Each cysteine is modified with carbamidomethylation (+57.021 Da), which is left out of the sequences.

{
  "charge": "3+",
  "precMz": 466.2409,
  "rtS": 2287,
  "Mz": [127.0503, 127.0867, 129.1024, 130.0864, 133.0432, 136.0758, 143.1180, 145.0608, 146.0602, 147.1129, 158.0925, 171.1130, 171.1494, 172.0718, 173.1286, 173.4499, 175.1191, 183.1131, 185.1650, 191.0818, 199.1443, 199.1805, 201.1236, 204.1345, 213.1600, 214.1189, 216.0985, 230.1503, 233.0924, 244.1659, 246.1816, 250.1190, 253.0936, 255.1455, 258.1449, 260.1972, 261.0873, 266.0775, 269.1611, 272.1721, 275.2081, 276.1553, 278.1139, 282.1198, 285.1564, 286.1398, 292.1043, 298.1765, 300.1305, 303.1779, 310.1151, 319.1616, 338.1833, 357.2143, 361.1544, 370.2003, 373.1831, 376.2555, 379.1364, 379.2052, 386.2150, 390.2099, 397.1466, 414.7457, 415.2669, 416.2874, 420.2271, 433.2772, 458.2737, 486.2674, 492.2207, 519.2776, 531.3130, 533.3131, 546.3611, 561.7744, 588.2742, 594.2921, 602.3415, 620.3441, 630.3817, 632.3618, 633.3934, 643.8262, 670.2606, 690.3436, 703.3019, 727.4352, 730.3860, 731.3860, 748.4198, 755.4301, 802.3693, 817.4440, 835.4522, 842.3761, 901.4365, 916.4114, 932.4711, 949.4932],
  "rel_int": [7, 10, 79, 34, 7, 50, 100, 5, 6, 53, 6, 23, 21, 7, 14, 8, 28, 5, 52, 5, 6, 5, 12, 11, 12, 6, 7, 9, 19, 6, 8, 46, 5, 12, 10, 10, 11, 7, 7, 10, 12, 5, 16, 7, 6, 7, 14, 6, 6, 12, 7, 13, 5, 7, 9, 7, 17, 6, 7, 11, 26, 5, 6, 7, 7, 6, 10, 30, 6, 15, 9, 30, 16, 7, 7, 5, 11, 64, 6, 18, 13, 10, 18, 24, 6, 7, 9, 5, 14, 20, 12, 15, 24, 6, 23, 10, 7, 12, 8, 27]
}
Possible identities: {"AVNYNSDSIGTKK": "99%"}
Mods: none; Error: +1.0 ppm; Intensity explained: 34%; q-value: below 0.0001; Protein match: von Willebrand factor type A domain protein (HMPREF0397_0202, D5RAG7); Residues: 196-208; Species: Fusobacterium nucleatum; Precursor neutral mass: 1395.701 Da; Order taken from the database: A1-V2
Peak assignments: 143.1180 = a(2), 129.1024 = y(1)-H2O, 147.1129 = y(1), 136.0758 = Y immonium, 130.0864 = y(1)-NH3, 433.2772 = y(4), 949.4932 = y(9), 835.4522 = y(8), 171.1130 = b(2), 633.3934 = y(6), 275.2081 = y(2), 748.4198 = y(7), 258.1449 = int SIG, 932.4711 = y(9)-NH3, 546.3611 = y(5), 415.2669 = y(4)-H2O, 817.4440 = y(8)-H2O, 376.2555 = y(3), 285.1564 = b(3)
Likely also present: GDHSLCLK, 2+, precursor 465.23. Ions: 260.1972 = y(2), 310.1151 = b(3), 397.1466 = b(4), 420.2271 = y(3), 533.3131 = y(4), 620.3441 = y(5), 670.2606 = b(6)

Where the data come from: The sample under study is from Fusobacterium nucleatum subsp. nucleatum ATCC 23726. Digestion enzyme: trypsin. Acquired on Orbitrap Fusion with HCD.